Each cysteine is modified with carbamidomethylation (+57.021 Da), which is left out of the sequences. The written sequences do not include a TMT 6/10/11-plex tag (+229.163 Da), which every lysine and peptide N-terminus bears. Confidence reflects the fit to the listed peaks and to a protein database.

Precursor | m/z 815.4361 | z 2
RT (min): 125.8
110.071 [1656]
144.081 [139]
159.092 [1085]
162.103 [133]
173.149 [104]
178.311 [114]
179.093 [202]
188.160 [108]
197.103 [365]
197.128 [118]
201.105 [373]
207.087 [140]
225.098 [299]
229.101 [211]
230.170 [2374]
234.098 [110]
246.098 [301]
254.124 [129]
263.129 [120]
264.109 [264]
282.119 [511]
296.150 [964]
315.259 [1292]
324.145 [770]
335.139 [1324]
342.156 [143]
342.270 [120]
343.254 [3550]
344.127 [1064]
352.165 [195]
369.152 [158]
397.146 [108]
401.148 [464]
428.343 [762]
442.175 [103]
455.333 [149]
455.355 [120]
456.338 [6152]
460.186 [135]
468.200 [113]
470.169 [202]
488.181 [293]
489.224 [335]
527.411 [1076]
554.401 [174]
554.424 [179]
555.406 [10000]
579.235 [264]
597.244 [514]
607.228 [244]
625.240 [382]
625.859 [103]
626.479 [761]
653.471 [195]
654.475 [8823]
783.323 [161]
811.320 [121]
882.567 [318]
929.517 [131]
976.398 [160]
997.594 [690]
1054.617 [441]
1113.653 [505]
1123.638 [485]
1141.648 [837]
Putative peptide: LLVVPMDGSHWF, 0.99
Modifications: only the fixed ones
Elemental formula: C75[13C]4H117N16[15N]O18S
Calculated mass: 1628.8588 Da
Error: -0.7 ppm
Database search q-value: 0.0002
Precursor neutral mass: 1628.858 Da
Matched peaks: {"y2 +WF": 352.165, "y3 +H": 489.224, "y8": 976.398, "b1 +L": 343.254, "b2 +L": 456.338, "b3 +V": 555.406, "b4 +V": 654.475, "b6 +PM": 882.567, "b7 +D": 997.594, "b8 +G": 1054.617, "b9 +S": 1141.648, "b9-H2O": 1123.638, "a1": 315.259, "a2": 428.343, "a3": 527.411, "a4": 626.479, "a9": 1113.653, "int SH-CO": 197.103, "int VP": 197.128, "int PM-CO": 201.105, "int SH-H2O": 207.087, "int SH": 225.098, "int PM": 229.101, "int GSH-H2O": 264.109, "int GSH": 282.119, "int HW-CO": 296.150, "int HW": 324.145, "int PMD": 344.127, "int DGSH": 397.146, "int PMDG": 401.148, "int GSHW": 468.200, "int PMDGS": 488.181, "int PMDGSH": 625.240, "immonium H": 110.071, "immonium W": 159.092, "intact tag": 230.170}

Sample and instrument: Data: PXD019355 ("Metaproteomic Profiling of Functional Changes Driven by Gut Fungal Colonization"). The sample material stems from Mus musculus. Gnotobiotic mice were colonized with a bacterial consortium, a fungal consortium, both, or kept germ-free to study how gut fungi change the host proteome. Jejunal tissue was analysed with TMT 6-plex labelling, with several samples mixed in each run. The peptides come from proteins digested with trypsin. Instrument and fragmentation method: Orbitrap Fusion Lumos, HCD.